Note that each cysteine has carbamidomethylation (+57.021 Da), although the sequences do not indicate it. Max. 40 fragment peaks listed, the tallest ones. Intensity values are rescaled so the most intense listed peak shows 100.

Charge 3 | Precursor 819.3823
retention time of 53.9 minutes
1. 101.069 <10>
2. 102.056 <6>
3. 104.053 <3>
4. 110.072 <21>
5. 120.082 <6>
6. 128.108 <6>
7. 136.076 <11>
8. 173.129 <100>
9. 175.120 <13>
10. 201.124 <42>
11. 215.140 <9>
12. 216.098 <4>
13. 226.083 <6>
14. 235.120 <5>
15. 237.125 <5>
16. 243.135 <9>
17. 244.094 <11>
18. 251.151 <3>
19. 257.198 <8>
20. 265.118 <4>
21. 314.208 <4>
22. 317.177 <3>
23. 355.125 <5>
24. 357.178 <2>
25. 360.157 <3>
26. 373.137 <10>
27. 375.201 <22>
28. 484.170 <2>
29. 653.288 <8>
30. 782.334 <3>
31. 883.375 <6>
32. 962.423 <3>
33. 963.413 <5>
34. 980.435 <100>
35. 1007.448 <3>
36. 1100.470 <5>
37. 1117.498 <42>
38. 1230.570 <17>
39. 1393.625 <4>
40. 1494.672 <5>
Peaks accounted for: 175.12 = y1 +R, 375.20 = y3 +AE, 653.29 = y5 +YD, 782.33 = y6 +E, 883.38 = y7 +T, 980.44 = y8 +P, 1117.50 = y9 +H, 1230.57 = y10 +L, 1007.45 = y16++, 201.12 = b2 +TV, 314.21 = b3 +L, 962.42 = y8-H2O, 963.41 = y8-NH3, 1100.47 = y9-NH3, 173.13 = a2, 215.14 = int(LE-CO), 216.10 = int(EN-CO), 226.08 = int(EN-H2O), 235.12 = int(HP), 237.13 = int(TY-CO), 243.14 = int(LE), 244.09 = int(EN), 251.15 = int(LH), 265.12 = int(TY), 355.13 = int(ENE-H2O), 357.18 = int(LEN), 373.14 = int(ENE), 102.06 = imm. E, 110.07 = imm. H, 120.08 = imm. F, 136.08 = imm. Y
Best candidate: TVLENEEFTYLHPTEYDAER
How sure: very high
PTMs: none | Elemental formula: C109H158N26O39 | Precursor mass error: +2.9 ppm | Matched intensity: 92% | Backbone bonds with an ion: 11 of 19 | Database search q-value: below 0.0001 | Protein match: PIN domain-containing protein (HMPREF9195_01040, A0AA87NN09) | Location: 62-81 | Order not shown by the fragments: T1-V2, N5-Y10, Y16-D17, A18-E19

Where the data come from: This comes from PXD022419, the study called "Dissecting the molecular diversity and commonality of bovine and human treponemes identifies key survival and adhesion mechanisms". Experimental condition: material: cell pellet. Cleaved with trypsin. Acquisition instrument: Q Exactive.